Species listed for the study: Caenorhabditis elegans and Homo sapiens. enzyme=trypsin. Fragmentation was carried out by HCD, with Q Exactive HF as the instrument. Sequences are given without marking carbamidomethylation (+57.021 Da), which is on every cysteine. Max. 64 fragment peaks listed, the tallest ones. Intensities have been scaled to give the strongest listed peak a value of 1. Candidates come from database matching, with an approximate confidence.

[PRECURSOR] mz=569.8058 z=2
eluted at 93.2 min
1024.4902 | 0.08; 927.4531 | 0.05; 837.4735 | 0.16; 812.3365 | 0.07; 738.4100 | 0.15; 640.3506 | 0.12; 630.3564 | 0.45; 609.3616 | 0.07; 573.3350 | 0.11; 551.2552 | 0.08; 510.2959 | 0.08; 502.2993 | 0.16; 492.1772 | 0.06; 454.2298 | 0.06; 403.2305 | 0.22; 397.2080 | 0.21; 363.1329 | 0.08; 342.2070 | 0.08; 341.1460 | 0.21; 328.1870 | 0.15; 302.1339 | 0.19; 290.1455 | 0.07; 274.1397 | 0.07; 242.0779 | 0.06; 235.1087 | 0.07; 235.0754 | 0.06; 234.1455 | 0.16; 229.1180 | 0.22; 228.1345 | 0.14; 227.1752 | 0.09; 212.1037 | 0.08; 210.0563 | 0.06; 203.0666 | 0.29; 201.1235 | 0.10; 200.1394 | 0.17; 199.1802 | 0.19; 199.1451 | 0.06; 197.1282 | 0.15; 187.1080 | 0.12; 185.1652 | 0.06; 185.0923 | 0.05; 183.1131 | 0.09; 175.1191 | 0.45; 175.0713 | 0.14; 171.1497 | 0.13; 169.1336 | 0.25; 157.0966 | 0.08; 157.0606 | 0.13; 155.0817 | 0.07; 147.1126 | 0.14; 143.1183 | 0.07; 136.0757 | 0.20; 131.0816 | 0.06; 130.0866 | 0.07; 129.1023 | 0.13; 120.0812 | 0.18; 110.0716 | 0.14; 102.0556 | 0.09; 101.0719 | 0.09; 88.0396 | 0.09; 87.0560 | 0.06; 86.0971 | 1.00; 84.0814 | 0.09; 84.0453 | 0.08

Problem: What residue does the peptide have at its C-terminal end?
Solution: Lysine, K.

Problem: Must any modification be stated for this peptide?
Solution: None to report.

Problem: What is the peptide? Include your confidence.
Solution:
  SDVVEVLYSK | 99%

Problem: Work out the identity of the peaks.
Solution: 86.0971 is imm(L/I); 203.0666 is b2; 397.2080 is y3; 136.0757 is imm(Y); 302.1339 is b3; 234.1455 is y2; 837.4735 is y7; 738.4100 is y6; 328.1870 is internal VVE; 147.1126 is y1; 175.0713 is a2; 129.1023 is y1-H2O; 88.0396 is imm(D); 102.0556 is imm(E); 84.0814 is imm(K-NH3); 510.2959 is y4; 84.0453 is imm(E-H2O); 609.3616 is y5; 274.1397 is a3; 130.0866 is y1-NH3
Probably co-isolated: IISM[+15.9949]QEGSDVGAVLDR, charge 3, m/z 569.29; its peaks: 175.1191 is y1; 227.1752 is b2; 290.1455 is y2; 403.2305 is y3; 502.2993 is y4; 573.3350 is y5; 630.3564 is y6